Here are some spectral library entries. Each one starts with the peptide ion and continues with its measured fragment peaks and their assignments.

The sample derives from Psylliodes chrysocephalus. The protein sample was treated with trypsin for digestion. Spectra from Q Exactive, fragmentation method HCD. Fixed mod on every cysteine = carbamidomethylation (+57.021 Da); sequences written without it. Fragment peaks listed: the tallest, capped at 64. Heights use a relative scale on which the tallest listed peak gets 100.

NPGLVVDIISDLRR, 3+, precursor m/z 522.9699
120.081	100	?
129.102	31	?
130.086	13	?
136.076	34	?
143.118	9	?
147.113	30	?
155.082	9	?
157.134	13	?
175.119	25	y1
183.113	10	?
184.108	11	a2
185.128	15	?
185.165	15	?
187.144	15	?
199.181	57	?
200.140	14	?
201.123	33	?
207.112	12	?
212.103	18	b2
215.139	14	?
222.656	20	y3++
227.175	32	?
229.119	14	?
243.134	14	?
256.165	18	?
258.145	13	?
260.197	10	?
263.139	13	?
268.165	14	internal PGL
269.124	10	b3
276.157	11	?
278.150	28	?
298.212	24	?
314.171	9	internal VVD
369.250	31	?
377.204	49	?
385.212	11	?
436.769	43	y7++
462.266	21	?
465.727	11	?
484.956	36	y13+++
488.285	14	?
488.619	15	?
490.288	22	?
494.283	20	y8++
498.291	10	?
511.290	13	?
511.620	76	?
527.356	14	?
543.816	98	y9++
545.333	10	?
561.335	14	?
591.333	49	?
593.352	48	y10++
606.357	9	?
649.891	28	y11++
678.403	69	y12++
690.420	11	?
732.370	10	?
738.402	21	?
816.487	17	?
817.478	13	?
825.440	17	?
954.478	13	?
Est. probability: 99%

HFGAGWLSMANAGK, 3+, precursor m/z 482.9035
104.053	8	immonium M
106.050	15	?
110.072	27	immonium H
120.081	100	immonium F
129.102	25	y1-H2O
130.065	25	?
130.086	8	y1-NH3
136.076	71	?
143.082	8	?
147.113	17	y1
159.092	37	immonium W
175.119	13	?
183.113	9	internal LS-H2O
186.123	24	y2-H2O
187.087	14	?
187.107	10	y2-NH3
191.085	11	?
197.128	9	?
199.181	18	?
200.139	17	?
201.123	9	internal LS
204.135	11	y2
215.139	11	?
217.097	14	?
219.149	8	?
221.096	7	?
233.165	14	?
244.166	13	?
245.092	8	?
249.159	10	?
257.141	9	a2
262.119	20	?
263.088	8	?
275.170	15	y3
279.095	8	?
285.133	14	b2
311.172	11	?
313.121	12	?
314.653	15	?
328.650	11	b6++
330.181	8	?
389.213	15	y4
451.733	21	?
460.251	38	y5
470.215	28	b5
508.278	10	?
558.798	22	?
579.340	8	?
591.291	21	y6
608.334	15	?
624.353	8	?
628.298	19	a6
656.295	50	b6
665.846	19	?
678.324	59	y7
694.380	9	?
695.388	12	?
704.369	10	?
722.410	8	?
737.397	8	?
747.376	18	?
765.401	12	?
769.375	7	b7
902.458	8	?
Est. probability: 99%

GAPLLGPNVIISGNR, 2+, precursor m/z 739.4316
120.081	9	?
129.102	14	?
130.086	5	?
136.076	8	?
143.118	8	?
147.113	10	?
158.092	6	y1-NH3
171.113	13	?
183.149	26	internal PL-CO
186.086	7	?
186.123	5	?
187.144	5	?
200.140	5	?
211.144	33	internal PL
215.138	4	?
226.118	24	b3
227.174	4	internal LL
228.135	16	?
228.171	6	?
240.134	4	?
284.196	6	?
285.156	10	?
299.170	5	?
310.176	22	?
311.208	16	a4
324.227	12	internal PLL
339.203	26	b4
353.214	7	?
356.193	9	?
381.210	5	?
381.249	7	internal PLLG
396.223	4	?
398.240	6	?
423.261	6	?
424.301	11	?
433.216	11	y4
452.292	17	b5
453.286	4	?
481.320	7	?
485.282	5	y9++
509.311	8	b6
524.307	15	?
546.300	9	y5
570.336	5	y11++
653.351	14	?
659.386	14	y6
675.399	41	y13++
682.335	4	?
730.394	4	?
730.888	5	?
758.445	4	y7
766.439	11	?
877.469	6	?
894.492	10	?
969.548	43	y9
1009.522	31	?
1026.569	100	y10
1080.555	21	?
1139.652	30	y11
1177.563	3	?
1194.599	29	?
1205.558	4	?
1252.739	5	y12
1364.700	5	?
Est. probability: 99%

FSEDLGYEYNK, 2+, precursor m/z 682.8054
101.071	2	?
102.056	7	immonium E
120.081	100	immonium F
129.102	27	y1-H2O
130.086	6	y1-NH3
136.076	11	immonium Y
147.113	14	y1
162.092	9	?
171.113	5	internal LG
173.129	8	?
175.119	7	?
187.108	3	?
199.071	6	?
200.103	3	?
201.123	13	internal DL-CO
207.113	39	a2
216.098	3	?
217.077	3	?
217.100	16	b2-H2O
221.092	2	internal GY
226.118	10	?
229.118	6	internal DL
235.108	30	b2
244.129	9	y2-NH3
245.077	7	internal ED
260.197	15	?
261.156	20	y2
293.115	6	internal YE
305.124	8	?
313.188	6	?
332.108	16	internal SED
346.140	6	b3-H2O
350.135	3	internal GYE
359.268	3	?
395.193	21	?
407.194	2	y3-NH3
423.188	21	?
424.220	35	y3
445.199	3	?
479.177	13	b4
525.308	2	?
543.316	3	?
553.258	11	y4
564.270	3	?
619.784	3	?
622.763	3	?
631.794	2	?
633.341	36	?
637.764	11	?
638.255	2	?
642.353	3	?
653.258	9	?
668.264	15	?
674.270	7	?
716.318	11	?
757.368	7	?
773.347	42	y6
821.456	10	?
886.433	17	y7
920.529	3	?
1001.458	20	y8
1112.506	7	?
1130.496	18	y9
1217.533	19	y10
Est. probability: 99%

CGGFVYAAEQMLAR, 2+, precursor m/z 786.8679
116.941	3	?
116.951	2	?
120.081	49	immonium F
129.102	2	?
130.050	18	?
136.076	9	immonium Y
147.076	29	?
169.133	2	?
175.119	11	y1
177.102	2	?
207.113	4	internal YA-CO
219.149	3	internal FV-CO
221.092	2	?
228.134	2	?
233.164	2	?
235.108	4	internal YA
235.144	5	internal VY-CO
243.133	2	?
244.094	4	?
246.157	18	y2
247.144	2	internal FV
261.159	2	?
263.138	4	internal VY
303.166	2	?
305.126	2	?
334.175	4	internal VYA
357.176	5	?
359.239	9	y3
377.128	52	?
405.122	100	?
418.716	6	?
454.251	2	?
466.227	4	?
468.257	4	?
476.196	30	?
486.219	2	?
490.281	9	y4
504.191	60	?
517.784	5	?
526.764	2	y9++
527.278	2	?
591.319	5	?
616.367	2	?
618.340	15	y5
633.292	3	?
639.263	2	?
667.254	15	?
738.293	7	?
739.381	12	?
740.374	4	?
747.381	25	y6
809.327	3	?
818.418	48	y7
833.924	6	?
836.430	3	?
889.456	72	y8
935.494	9	?
1030.522	2	?
1034.556	10	?
1052.519	95	y9
1151.590	10	y10
1181.642	4	?
1182.622	2	?
1294.718	2	?
Est. probability: 99%

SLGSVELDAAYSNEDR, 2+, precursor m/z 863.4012
129.102	8	?
136.076	4	immonium Y
147.113	4	?
173.128	58	a2
175.119	25	y1
187.108	4	internal SV
201.123	35	b2
215.140	3	internal EL-CO
226.119	13	?
228.135	3	?
229.118	10	internal VE
230.113	9	?
240.134	4	b3-H2O
243.134	4	internal EL
258.144	20	b3
260.106	4	?
290.145	4	y2
300.155	9	internal LDA
309.154	4	?
316.150	7	internal SVE
327.167	34	b4-H2O
327.206	3	?
342.204	3	internal VEL
345.175	22	b4
373.171	9	internal GSVE
377.201	3	?
389.148	7	?
398.240	10	?
408.224	13	?
416.249	11	a5
426.236	23	b5-H2O
441.235	4	?
444.245	7	b5
468.244	3	?
528.267	4	?
533.230	10	y4
537.264	4	?
555.278	20	b6-H2O
573.287	9	b6
601.282	4	?
620.263	44	y5
783.327	47	y6
801.384	3	?
813.936	10	?
814.925	4	?
822.941	8	?
829.412	16	?
854.366	51	y7
925.401	56	y8
930.464	10	?
1040.428	100	y9
1077.532	8	?
1153.510	68	y10
1191.574	3	?
1192.554	3	?
1264.536	9	y11-H2O
1282.553	83	y11
1313.697	3	?
1314.698	4	?
1315.697	4	?
1338.637	4	?
1381.615	27	y12
1468.632	4	?
1525.673	21	y14
Est. probability: 99%